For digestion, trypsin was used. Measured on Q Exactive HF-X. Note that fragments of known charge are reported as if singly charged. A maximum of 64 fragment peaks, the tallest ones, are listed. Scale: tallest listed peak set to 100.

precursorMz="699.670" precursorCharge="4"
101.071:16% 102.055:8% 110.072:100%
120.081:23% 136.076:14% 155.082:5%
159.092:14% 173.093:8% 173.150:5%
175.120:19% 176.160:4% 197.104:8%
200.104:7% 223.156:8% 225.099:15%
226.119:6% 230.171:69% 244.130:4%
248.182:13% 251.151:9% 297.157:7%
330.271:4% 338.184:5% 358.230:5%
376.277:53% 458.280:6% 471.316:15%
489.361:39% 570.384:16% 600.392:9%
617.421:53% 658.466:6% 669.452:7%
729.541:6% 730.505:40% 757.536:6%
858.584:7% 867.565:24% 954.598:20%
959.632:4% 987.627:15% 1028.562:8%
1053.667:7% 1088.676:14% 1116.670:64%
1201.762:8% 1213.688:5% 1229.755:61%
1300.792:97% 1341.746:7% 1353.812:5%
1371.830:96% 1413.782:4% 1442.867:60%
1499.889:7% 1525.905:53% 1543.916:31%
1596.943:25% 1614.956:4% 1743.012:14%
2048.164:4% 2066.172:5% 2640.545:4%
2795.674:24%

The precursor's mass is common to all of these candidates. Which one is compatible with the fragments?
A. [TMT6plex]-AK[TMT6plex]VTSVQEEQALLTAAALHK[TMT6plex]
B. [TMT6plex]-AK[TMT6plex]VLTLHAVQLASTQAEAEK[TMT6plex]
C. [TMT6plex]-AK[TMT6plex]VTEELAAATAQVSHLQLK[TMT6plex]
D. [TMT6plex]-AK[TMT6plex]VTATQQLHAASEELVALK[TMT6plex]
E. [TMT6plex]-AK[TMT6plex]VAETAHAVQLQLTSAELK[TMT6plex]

C, that is, [TMT6plex]-AK[TMT6plex]VTEELAAATAQVSHLQLK[TMT6plex].

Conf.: high
What each peak is:
101.071,immonium Q
102.055,immonium E
110.072,immonium H
155.082,internal-AT-H2O
173.093,internal-AT
197.104,internal-SH-CO
200.104,internal-AQ
223.156,internal-HL-CO
225.099,internal-SH
226.119,internal-AAT-H2O
230.171,intact tag
244.130,internal-AAT
251.151,internal-HL
338.184,internal-SHL
376.277,y(1)+
489.361,y(2)+
600.392,y(3)-NH3+
617.421,y(3)+
658.466,b(2)+
729.541,a(3)+
730.505,y(4)+
757.536,b(3)+
858.584,b(4)+
867.565,y(5)+
954.598,y(6)+
959.632,a(5)+
987.627,b(5)+
1053.667,y(7)+
1088.676,a(6)+
1116.670,b(6)+
1201.762,a(7)+
1229.755,b(7)+
1300.792,b(8)+
1353.812,y(10)+
1371.830,b(9)+
1442.867,b(10)+
1525.905,b(11)-H2O+
1543.916,b(11)+
1596.943,b(12)-H2O+
1614.956,b(12)+
1743.012,b(13)+
2048.164,b(16)-H2O+
2066.172,b(16)+
2795.674,p+